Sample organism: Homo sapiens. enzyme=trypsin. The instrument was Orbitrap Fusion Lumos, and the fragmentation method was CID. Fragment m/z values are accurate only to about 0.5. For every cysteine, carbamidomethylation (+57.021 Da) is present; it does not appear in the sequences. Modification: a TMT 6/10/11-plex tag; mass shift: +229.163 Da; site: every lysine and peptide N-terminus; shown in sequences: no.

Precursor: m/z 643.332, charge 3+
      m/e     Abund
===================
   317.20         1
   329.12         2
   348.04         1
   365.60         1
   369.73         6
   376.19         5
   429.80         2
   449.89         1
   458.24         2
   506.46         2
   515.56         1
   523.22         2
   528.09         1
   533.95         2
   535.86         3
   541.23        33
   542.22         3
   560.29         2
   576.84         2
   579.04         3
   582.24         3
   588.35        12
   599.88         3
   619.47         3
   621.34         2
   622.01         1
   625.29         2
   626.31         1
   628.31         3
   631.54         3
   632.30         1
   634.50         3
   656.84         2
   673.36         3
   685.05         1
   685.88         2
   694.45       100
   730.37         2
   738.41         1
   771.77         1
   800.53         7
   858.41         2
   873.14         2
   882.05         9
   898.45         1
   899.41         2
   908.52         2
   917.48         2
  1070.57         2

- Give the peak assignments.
  429.80 b6++, 458.24 b7++, 523.22 y4-H2O+, 535.86 y7++, 541.23 y4+, 599.88 y8++, 619.47 y9-H2O++, 628.31 y9++, 673.36 b4+, 694.45 b9++, 800.53 b11++, 858.41 b6+, 882.05 b12++, 1070.57 y7+

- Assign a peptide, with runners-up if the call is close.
  SENLGQGDKPDYF (0.99)